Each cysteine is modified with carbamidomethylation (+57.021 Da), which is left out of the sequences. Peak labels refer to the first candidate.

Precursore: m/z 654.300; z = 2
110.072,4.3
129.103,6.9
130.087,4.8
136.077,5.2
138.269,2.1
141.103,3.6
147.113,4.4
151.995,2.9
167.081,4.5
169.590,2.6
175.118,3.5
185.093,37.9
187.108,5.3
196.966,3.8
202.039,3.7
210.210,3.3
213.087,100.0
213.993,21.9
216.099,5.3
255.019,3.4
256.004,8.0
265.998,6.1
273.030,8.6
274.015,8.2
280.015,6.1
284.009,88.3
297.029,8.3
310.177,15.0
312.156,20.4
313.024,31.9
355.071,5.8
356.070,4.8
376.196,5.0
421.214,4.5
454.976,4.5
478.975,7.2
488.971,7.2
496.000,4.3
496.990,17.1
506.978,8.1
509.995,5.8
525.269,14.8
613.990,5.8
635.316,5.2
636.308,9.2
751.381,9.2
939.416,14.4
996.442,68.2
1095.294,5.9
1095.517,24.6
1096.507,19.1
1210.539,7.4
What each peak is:
129.10 y(1)-H2O
130.09 y(1)-NH3
136.08 immonium Y
147.11 y(1)
185.09 a(2)
213.09 b(2)
216.10 int QS
310.18 y(2)
312.16 b(3)
421.21 y(3)-NH3
525.27 y(4)
635.32 y(5)-H2O
636.31 y(5)-NH3
939.42 y(8)
996.44 y(9)
1095.52 y(10)
1210.54 y(11)
Peptide: PDVGGNDQSQYK
Reliability: 0.99
Modified residues: none
Chemical formula: C54H82N16O22
Calculated monoisotopic mass: 1306.5790 Da
Protein: Vasoactive intestinal polypeptide receptor 2 (VIPR2, P41587)
Protein positions: 313-324
Observed mass: 1306.585 Da

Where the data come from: Sample from Homo sapiens. Fragmentation was done with HCD.